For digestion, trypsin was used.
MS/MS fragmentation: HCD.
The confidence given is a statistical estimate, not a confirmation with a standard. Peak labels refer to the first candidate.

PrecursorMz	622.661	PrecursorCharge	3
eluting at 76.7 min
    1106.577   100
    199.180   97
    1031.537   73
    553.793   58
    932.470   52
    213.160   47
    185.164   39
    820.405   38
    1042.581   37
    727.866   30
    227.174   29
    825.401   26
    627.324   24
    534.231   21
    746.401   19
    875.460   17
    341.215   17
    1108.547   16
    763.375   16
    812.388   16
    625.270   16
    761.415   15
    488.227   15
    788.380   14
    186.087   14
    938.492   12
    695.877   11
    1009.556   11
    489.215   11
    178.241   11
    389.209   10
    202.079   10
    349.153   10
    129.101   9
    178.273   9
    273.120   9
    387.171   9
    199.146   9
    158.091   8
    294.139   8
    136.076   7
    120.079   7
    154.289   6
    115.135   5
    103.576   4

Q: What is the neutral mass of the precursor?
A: 1864.961 Da, found by subtracting 1.00728 from the m/z and multiplying the difference by 3.

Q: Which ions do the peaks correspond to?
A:
y4: 488.227
y7: 825.401
y8: 938.492
y10: 1106.577
y10^2: 553.793
y11^2: 627.324
y13^2: 727.866
y14^2: 763.375
y15^2: 820.405
b2: 227.174
b3: 341.215
y1-H2O: 129.101
y10-CH4SO: 1042.581
a2: 199.180
internal-NA-CO: 158.091
internal-NA: 186.087
internal-NAS: 273.120
Imm-F: 120.079

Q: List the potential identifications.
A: LLNASNFPAITVHGHM[Oxidation]K 0.99